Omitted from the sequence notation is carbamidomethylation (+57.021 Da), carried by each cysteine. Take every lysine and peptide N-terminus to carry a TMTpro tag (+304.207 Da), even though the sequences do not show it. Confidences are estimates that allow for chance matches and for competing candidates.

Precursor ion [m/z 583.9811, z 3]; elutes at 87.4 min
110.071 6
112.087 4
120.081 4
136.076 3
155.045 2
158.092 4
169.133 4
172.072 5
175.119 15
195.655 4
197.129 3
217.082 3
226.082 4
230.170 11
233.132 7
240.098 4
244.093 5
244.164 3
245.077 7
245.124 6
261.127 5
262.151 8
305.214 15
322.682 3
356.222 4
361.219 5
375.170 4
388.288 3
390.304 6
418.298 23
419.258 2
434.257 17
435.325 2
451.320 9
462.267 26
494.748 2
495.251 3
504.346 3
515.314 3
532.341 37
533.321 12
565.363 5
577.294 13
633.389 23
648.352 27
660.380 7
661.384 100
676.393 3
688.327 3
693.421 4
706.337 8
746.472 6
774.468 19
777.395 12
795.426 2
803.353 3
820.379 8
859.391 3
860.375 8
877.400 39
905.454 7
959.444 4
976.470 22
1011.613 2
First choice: LNEIVGNEDTVSR - firm, 99%
Modified residues: only the fixed ones
Elemental formula: C67[13C]7H125N19[15N]2O27
Precursor mass error: -0.8 ppm
Intensity explained: 70%
Bonds covered: 12 of 12
From protein: Replication factor C subunit 2 (RFC2, P35250)
Species: Homo sapiens
Neutral mass: 1748.921 Da
Residues whose order the peaks leave open: none
Peak assignments: 175.119 y_1, 262.151 y_2, 361.219 y_3, 462.267 y_4, 577.294 y_5, 706.337 y_6, 820.379 y_7, 877.400 y_8, 976.470 y_9, 418.298 b_1, 532.341 b_2, 661.384 b_3, 774.468 b_4, 158.092 y_1-NH3, 245.124 y_2-NH3, 688.327 y_6-H2O, 803.353 y_7-NH3, 859.391 y_8-H2O, 860.375 y_8-NH3, 959.444 y_9-NH3, 515.314 b_2-NH3, 390.304 a_1, 504.346 a_2, 633.389 a_3, 746.472 a_4, 172.072 internal GN, 217.082 internal DT, 226.082 internal NE-H2O, 244.093 internal NE, 245.077 internal ED, 112.087 immonium R-NH3, 305.214 cleaved tag

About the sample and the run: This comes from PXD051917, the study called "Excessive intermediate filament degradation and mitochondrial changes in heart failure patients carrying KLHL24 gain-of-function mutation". The material is from Homo sapiens. Cardiomyocytes were lysed in SDS, reduced, alkylated, digested with trypsin, labelled with TMTpro, pooled and split into 20 high-pH fractions. FFPE heart tissue was digested label-free. Both were run on nanoLC C18 with Orbitrap Exploris 480 DDA. The digest was prepared with trypsin. Spectra from Orbitrap Exploris 480, fragmentation method HCD.